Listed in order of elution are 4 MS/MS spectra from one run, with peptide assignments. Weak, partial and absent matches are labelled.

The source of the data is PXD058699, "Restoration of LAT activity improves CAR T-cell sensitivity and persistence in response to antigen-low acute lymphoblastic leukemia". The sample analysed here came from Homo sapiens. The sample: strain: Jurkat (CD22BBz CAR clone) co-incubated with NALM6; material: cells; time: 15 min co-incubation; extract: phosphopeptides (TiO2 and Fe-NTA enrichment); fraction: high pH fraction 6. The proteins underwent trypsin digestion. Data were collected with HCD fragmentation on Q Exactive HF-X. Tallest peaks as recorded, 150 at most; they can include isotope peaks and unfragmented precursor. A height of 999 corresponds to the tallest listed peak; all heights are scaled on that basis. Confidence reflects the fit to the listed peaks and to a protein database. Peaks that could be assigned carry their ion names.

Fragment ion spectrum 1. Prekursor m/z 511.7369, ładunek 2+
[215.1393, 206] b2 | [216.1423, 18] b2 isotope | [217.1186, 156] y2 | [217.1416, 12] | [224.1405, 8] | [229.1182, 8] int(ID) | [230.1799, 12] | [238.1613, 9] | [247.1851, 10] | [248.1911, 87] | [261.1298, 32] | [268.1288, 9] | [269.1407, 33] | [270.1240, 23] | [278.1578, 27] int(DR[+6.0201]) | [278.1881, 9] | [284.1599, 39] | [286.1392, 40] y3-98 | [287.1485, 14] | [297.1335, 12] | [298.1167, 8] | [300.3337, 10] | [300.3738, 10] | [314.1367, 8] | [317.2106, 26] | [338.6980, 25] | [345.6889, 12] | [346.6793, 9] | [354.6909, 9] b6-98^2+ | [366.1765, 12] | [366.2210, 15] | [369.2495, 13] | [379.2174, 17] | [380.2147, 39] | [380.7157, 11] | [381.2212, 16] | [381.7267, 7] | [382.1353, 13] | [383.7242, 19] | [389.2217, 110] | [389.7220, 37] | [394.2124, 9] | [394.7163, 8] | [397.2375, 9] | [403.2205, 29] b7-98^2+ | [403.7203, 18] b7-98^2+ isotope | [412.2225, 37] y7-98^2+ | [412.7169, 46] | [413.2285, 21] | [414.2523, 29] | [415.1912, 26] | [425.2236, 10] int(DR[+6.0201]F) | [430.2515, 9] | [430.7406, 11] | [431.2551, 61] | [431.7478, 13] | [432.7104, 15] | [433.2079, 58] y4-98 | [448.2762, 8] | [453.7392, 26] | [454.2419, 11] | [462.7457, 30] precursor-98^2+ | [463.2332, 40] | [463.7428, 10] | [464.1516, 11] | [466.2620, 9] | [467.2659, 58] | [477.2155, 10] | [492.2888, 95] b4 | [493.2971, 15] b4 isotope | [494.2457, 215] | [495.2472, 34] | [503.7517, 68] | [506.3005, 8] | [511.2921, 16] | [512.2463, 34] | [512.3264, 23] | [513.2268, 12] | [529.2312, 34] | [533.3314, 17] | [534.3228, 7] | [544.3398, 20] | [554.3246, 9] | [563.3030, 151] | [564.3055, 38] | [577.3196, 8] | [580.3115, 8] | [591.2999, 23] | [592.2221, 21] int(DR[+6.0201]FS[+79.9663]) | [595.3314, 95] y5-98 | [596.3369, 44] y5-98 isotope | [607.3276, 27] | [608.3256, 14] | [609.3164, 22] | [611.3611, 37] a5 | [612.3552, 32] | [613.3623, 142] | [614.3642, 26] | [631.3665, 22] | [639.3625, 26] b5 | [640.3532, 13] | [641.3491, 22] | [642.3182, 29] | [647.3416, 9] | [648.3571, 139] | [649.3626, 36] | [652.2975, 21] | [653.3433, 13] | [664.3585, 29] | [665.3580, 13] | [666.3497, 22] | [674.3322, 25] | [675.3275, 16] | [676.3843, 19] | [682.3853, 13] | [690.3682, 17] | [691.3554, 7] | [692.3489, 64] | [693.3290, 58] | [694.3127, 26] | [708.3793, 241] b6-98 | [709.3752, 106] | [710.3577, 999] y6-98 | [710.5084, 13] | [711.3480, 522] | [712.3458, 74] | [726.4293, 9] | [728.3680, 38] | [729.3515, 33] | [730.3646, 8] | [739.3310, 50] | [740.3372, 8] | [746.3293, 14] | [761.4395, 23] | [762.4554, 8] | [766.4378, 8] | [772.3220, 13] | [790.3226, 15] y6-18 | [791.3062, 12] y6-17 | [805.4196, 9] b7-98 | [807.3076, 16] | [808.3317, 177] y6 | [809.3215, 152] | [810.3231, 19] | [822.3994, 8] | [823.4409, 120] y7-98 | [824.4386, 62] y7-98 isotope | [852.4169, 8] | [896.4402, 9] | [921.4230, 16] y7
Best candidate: TIDR[+6.0201]FS[+79.9663]PT, 99%
Modified residues: a heavy SILAC label on R4 and phosphorylation on S6; Calculated mass: 1021.4577 Da; Matched intensity: 40%; Source protein: Hypermethylated in cancer 1 protein (HIC1, Q14526); Protein's organism: Homo sapiens; Neutral mass: 1021.459 Da

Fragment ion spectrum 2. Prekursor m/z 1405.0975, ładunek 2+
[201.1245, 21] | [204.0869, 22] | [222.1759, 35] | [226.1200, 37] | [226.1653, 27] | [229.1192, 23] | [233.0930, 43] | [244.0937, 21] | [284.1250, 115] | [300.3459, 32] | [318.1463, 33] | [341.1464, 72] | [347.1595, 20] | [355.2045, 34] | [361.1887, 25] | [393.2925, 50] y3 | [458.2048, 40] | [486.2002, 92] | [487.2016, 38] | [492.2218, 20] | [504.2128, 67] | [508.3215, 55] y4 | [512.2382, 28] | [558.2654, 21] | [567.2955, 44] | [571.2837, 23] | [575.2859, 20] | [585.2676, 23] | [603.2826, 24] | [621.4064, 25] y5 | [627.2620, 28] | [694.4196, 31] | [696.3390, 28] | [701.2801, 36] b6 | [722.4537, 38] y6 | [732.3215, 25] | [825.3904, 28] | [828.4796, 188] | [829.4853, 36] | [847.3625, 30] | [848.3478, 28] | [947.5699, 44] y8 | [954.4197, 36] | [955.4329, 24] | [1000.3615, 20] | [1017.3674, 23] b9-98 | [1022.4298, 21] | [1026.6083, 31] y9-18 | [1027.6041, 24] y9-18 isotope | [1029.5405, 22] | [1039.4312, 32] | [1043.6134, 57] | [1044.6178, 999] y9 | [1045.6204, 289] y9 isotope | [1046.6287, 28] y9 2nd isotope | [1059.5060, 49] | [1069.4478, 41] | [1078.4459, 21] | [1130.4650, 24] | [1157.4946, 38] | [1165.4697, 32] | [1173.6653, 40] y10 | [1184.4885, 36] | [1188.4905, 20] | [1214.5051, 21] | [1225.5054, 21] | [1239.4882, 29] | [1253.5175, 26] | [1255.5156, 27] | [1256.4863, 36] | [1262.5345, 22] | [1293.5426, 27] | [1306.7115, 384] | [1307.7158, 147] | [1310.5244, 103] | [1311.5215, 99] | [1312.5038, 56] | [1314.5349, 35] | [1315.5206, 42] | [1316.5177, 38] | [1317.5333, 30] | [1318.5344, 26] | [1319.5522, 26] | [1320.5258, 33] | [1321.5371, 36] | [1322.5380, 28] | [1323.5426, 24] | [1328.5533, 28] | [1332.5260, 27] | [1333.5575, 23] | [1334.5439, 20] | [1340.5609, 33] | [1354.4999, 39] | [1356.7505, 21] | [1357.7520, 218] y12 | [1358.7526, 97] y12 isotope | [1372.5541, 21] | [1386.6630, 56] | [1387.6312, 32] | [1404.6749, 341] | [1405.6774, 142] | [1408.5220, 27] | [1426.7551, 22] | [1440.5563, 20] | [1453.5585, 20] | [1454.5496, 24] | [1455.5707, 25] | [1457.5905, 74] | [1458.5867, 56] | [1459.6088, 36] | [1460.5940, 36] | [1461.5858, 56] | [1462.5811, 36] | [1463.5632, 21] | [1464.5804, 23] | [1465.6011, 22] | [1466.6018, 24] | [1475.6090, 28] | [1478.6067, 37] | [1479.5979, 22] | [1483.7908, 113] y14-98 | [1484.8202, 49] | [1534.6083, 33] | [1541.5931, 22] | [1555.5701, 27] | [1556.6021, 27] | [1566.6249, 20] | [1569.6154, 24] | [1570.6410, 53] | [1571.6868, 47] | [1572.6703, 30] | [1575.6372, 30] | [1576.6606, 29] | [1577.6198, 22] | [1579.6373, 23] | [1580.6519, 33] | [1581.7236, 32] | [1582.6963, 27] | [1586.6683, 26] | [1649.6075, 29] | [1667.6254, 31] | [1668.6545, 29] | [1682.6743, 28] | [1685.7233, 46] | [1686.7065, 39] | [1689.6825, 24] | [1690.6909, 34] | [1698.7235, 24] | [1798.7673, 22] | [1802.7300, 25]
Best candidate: VDENENC[+57.0215]SS[+79.9663]LGS[+79.9663]PSEPPQTLDLVR[+6.0201], 50%; VDENENC[+57.0215]S[+79.9663]SLGS[+79.9663]PSEPPQTLDLVR[+6.0201], 40%
Source protein: Regulation of nuclear pre-mRNA domain-containing protein 1A (RPRD1A, Q96P16); Protein's organism: Homo sapiens; Neutral mass: 2808.180 Da

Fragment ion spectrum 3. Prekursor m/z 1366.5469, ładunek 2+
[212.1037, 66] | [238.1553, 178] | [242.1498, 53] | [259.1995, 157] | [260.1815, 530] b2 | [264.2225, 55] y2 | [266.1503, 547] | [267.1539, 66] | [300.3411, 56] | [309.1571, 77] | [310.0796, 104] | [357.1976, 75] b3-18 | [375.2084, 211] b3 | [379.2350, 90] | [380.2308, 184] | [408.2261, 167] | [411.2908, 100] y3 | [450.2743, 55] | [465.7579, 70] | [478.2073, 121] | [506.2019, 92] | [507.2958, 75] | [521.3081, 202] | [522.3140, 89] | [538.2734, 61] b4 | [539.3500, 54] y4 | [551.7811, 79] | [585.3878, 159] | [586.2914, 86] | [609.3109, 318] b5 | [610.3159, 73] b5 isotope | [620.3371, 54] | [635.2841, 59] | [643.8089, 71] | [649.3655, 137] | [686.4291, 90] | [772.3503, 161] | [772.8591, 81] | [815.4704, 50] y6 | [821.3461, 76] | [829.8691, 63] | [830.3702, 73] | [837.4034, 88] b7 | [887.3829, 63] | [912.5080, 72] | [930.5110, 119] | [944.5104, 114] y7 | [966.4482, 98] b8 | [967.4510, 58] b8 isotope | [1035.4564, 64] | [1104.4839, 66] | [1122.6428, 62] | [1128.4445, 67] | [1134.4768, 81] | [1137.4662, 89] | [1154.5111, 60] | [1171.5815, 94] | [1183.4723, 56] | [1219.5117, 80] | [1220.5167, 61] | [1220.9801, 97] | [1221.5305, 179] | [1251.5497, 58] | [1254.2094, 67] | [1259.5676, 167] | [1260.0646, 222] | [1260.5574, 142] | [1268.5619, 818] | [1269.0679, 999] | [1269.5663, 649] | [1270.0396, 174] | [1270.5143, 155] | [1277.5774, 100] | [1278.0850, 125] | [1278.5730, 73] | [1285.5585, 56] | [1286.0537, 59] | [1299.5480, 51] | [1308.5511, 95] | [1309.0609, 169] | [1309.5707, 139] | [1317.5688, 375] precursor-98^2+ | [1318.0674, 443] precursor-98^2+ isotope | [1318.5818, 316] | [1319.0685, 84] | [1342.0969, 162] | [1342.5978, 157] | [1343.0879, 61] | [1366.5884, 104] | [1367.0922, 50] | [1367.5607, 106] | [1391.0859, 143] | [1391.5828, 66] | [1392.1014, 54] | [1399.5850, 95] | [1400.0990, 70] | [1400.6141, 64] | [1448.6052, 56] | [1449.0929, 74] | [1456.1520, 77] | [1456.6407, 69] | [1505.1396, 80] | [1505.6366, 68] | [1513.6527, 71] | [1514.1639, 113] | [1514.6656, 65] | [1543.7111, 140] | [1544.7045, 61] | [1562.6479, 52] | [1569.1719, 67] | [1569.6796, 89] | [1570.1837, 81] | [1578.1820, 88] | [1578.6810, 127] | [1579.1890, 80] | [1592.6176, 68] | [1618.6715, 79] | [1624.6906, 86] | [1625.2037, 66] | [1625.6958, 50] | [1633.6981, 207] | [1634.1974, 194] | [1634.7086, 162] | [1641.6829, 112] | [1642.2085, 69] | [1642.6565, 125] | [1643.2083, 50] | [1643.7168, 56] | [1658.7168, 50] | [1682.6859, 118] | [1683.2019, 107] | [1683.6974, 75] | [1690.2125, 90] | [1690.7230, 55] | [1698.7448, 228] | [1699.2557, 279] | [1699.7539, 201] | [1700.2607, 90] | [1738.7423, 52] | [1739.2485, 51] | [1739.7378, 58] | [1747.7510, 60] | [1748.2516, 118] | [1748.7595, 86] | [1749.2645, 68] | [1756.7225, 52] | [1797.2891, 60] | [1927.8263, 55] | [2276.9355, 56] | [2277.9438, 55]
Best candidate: R[+6.0201]PDYAPMES[+79.9663]S[+79.9663]DEEDEEFQFIK[+4.0251], 99%
Modified residues: a heavy SILAC label on R1, phosphorylation on S9, phosphorylation on S10 and a SILAC label on K21; Calculated mass: 2731.0683 Da; Matched intensity: 15%; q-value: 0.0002; Source protein: Microfibrillar-associated protein 1 (MFAP1, P55081); Protein's organism: Homo sapiens; Neutral mass: 2731.079 Da

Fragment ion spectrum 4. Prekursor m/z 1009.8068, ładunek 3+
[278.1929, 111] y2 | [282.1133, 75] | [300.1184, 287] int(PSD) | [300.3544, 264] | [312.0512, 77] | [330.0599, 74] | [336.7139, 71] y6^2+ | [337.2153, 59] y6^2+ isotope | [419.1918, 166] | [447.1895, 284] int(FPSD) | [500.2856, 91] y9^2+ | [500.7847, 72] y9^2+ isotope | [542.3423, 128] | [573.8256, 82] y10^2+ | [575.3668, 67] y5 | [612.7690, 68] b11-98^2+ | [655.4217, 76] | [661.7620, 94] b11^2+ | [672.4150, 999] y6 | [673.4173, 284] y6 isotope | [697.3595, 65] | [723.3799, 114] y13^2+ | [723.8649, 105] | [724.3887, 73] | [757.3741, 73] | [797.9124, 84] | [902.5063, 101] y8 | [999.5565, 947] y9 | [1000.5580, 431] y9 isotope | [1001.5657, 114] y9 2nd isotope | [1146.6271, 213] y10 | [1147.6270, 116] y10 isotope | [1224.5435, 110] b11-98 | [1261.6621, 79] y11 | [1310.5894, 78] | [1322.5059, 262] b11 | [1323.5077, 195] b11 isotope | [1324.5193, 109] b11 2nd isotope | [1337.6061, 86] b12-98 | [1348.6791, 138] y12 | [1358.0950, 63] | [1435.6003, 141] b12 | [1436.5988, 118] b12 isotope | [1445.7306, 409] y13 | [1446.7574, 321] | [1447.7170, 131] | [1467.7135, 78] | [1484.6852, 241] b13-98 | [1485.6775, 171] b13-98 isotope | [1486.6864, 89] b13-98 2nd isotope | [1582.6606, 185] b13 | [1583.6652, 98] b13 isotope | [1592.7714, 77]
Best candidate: K[+4.0251]TS[+79.9663]FDQDSDVDIFPSDFPTEPPSLPR[+6.0201], 40%; K[+4.0251]TSFDQDS[+79.9663]DVDIFPSDFPTEPPSLPR[+6.0201], 30%; K[+4.0251]T[+79.9663]SFDQDSDVDIFPSDFPTEPPSLPR[+6.0201], 20%
Source protein: DNA topoisomerase 2-beta (TOP2B, Q02880); Protein's organism: Homo sapiens; Neutral mass: 3026.399 Da